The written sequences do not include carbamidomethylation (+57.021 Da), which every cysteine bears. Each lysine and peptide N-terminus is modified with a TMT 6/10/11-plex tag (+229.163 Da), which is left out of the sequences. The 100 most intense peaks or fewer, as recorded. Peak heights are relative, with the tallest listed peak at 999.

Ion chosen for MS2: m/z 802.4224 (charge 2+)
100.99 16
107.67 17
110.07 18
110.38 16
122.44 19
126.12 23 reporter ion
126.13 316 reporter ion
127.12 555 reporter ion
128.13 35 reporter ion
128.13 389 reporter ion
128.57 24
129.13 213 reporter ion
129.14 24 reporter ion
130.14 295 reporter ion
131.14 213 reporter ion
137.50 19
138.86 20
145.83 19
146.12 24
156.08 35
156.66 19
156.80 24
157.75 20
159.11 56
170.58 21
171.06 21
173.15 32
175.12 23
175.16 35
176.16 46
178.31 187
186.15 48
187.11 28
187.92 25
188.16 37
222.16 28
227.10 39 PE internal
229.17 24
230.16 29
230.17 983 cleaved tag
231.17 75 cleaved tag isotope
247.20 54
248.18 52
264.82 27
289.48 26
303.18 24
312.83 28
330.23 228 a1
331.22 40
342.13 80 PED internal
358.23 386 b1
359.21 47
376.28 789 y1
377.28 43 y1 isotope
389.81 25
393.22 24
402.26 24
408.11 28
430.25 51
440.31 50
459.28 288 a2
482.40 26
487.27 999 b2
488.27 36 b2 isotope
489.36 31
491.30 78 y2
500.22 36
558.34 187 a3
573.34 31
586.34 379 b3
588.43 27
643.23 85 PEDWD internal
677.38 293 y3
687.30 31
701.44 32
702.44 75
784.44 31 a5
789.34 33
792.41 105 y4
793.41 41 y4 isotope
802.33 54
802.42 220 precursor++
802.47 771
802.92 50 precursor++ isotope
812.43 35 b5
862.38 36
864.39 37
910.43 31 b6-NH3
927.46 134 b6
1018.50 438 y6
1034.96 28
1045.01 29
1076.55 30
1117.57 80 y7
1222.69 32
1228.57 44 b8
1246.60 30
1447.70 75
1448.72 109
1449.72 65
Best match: QEVPEDWDK
Confidence: near certain
Formula: C66[13C]8H112N14[15N]2O23 | Calculated monoisotopic mass: 1602.8295 Da | Error: +0.4 ppm | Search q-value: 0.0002 | Protein match: Protein disulfide-isomerase (P4hb, P09103) | Residues: 360-368 | Measured neutral mass: 1602.830 Da | Order taken from the database: P4-E5

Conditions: This sample is of Mus musculus origin. Gnotobiotic mice were colonized with a bacterial consortium, a fungal consortium, both, or kept germ-free to study how gut fungi change the host proteome. Jejunal tissue was analysed with TMT 6-plex labelling, with several samples mixed in each run. Jejunal tissue lysed by bead-beating, trypsin digested, TMT 6-plex labelled, C18 nanoLC 120 min gradient, Orbitrap Fusion Lumos with MS2 and MS3 (SPS) acquisition. Sample details: material: jejunal tissue. enzyme=trypsin. Tandem mass spectra were obtained on Orbitrap Fusion Lumos by means of HCD fragmentation.